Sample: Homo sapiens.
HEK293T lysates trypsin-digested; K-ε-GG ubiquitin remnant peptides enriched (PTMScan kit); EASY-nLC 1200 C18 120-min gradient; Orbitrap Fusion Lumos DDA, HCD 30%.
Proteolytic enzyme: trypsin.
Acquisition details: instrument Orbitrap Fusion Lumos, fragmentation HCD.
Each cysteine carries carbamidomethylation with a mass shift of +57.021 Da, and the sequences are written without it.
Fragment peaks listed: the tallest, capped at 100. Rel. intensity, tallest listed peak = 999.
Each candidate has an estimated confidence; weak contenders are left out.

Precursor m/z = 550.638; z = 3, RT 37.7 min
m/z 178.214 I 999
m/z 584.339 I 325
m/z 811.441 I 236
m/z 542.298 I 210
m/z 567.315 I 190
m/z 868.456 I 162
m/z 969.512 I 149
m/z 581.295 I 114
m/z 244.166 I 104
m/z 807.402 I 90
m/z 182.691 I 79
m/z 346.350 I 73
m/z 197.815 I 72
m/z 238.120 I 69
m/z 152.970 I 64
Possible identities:
#1 KIENVPTGPNNK[GG]PK (prob. 90%)
Molecular formula: C71H120N22O23
Calculated monoisotopic mass: 1648.8897 Da
Explained intensity: 40%
Bond coverage: 5 of 13
Protein match: Peptidyl-prolyl cis-trans isomerase H (PPIH, O43447)
Species: Homo sapiens
Order taken from the database: K1-V5, P9-K12, P13-K14
Peak labels:
y2	244.166
y6	811.441
y7	868.456
y8	969.512
b5	584.339
b5-NH3	567.315